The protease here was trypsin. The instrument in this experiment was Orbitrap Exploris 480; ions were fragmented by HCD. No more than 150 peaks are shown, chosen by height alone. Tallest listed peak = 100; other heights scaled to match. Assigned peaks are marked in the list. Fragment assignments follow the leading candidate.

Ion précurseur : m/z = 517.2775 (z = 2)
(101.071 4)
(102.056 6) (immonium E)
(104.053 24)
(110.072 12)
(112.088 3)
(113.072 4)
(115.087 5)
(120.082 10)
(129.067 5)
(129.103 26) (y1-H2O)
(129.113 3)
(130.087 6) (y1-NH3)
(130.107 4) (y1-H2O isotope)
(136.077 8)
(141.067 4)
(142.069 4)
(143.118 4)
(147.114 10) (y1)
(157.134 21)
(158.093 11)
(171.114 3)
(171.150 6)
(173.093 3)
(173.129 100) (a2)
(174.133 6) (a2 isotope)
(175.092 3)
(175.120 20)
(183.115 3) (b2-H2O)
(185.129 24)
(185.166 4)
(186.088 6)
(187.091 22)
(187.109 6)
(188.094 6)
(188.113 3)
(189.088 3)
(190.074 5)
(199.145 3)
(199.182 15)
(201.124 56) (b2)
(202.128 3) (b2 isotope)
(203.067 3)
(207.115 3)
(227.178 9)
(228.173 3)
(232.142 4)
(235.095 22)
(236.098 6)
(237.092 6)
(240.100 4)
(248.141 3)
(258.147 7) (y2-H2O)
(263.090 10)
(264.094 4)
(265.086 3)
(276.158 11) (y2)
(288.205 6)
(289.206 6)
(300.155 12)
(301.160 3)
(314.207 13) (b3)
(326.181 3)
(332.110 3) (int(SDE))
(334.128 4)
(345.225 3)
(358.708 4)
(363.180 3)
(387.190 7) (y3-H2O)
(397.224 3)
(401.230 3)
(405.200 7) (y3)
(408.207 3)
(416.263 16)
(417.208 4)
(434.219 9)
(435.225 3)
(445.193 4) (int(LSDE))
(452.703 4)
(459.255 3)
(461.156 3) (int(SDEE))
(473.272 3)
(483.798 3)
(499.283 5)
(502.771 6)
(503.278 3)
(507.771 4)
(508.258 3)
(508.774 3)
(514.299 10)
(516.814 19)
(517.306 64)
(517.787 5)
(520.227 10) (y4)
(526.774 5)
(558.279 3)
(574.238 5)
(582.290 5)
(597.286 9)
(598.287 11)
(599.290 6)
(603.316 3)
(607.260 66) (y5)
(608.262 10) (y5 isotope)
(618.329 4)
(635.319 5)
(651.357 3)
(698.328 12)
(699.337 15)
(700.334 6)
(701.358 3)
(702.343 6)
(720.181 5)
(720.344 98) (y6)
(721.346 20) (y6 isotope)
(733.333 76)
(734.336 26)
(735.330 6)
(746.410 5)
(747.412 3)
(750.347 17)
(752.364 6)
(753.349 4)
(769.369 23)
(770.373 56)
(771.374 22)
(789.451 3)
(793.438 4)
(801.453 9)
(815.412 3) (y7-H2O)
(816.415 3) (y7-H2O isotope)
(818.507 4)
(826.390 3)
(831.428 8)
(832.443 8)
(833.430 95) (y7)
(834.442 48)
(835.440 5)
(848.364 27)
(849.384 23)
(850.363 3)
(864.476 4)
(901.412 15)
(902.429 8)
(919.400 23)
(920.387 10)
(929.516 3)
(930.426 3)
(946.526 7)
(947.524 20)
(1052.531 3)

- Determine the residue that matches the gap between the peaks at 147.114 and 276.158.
  A difference of 129.044 is observed; it matches glutamate (E), residue mass 129.043.

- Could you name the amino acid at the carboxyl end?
  Lysine, symbol K.

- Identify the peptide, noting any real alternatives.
  * SLILSDEEK (99%)
Apparently also in the isolation window: MMATYAMGR (2+), giving y1 = 175.120; y2 = 232.142; b2 = 263.090; b3 = 334.128; y3 = 363.180; y4 = 434.219; y5 = 597.286; y6 = 698.328; y7 = 769.369